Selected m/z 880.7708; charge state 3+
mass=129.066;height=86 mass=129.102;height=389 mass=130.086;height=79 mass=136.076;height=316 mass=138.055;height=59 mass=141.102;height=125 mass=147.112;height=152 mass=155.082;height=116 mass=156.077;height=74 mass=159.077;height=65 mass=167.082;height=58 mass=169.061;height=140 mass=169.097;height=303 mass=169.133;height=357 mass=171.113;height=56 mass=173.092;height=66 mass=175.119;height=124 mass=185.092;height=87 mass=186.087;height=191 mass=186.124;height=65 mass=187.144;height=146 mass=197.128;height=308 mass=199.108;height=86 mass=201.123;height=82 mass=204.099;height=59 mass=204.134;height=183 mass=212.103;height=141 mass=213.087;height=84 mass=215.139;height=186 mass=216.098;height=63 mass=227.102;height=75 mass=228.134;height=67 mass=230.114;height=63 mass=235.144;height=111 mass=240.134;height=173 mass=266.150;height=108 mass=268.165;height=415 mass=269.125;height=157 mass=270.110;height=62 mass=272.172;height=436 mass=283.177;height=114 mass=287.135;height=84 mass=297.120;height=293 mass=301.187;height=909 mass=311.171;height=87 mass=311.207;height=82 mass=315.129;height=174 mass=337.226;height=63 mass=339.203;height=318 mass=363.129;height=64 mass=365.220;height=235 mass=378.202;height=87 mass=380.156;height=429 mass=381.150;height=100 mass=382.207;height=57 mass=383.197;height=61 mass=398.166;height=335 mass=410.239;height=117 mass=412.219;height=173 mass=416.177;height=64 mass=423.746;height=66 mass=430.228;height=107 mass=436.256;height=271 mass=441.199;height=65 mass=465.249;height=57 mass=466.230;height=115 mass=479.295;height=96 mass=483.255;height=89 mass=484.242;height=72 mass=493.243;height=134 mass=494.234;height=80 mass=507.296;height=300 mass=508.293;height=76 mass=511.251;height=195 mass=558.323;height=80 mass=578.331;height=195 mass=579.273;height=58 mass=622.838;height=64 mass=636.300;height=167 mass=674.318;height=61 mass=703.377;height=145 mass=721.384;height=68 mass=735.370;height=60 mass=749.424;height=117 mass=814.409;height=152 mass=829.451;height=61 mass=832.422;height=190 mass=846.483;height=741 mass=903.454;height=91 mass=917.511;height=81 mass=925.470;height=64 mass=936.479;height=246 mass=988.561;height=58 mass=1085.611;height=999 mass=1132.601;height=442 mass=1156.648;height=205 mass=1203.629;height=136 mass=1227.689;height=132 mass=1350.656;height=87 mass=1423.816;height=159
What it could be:
#1 EGQTLYVGTNGGLM[Oxidation]APVGGTYKEPGK | confident, 99%
Formula: C115H182N30O39S | Intensity explained: 36% | Bonds covered: 13 of 25 | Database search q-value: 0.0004 | Protein match: SMP-30/Gluconolactonase/LRE-like region domain-containing protein (NFIA_095630, A1DAQ3) | Precursor neutral mass: 2639.291 Da | Stretches of unproven order: E1-Q3, L5-V7, G8-L13, P16-V17, G18-T20
Assigned peaks: {"301.187": "y3", "1132.601": "y11", "268.165": "APV internal", "129.102": "y1-H2O", "398.166": "b4-H2O", "136.076": "Imm-Y", "297.120": "b3-H2O", "936.479": "y9", "511.251": "b5-H2O", "204.134": "y2", "315.129": "b3", "412.219": "y4-H2O", "147.112": "y1", "703.377": "y6-H2O", "169.061": "b2-H2O", "1203.629": "y12", "283.177": "y3-H2O", "430.228": "y4", "1350.656": "y13", "311.171": "PVGG internal", "378.202": "TLY internal", "287.135": "a3", "558.323": "y5", "130.086": "y1-NH3", "721.384": "y6", "228.134": "GGL internal", "159.077": "a2", "186.124": "y2-H2O", "416.177": "b4", "925.470": "y19(2+)", "216.098": "GGT internal", "674.318": "b6-H2O"}

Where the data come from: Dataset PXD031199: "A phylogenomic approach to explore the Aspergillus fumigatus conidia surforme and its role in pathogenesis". Enzyme: trypsin. The data come from Q Exactive HF.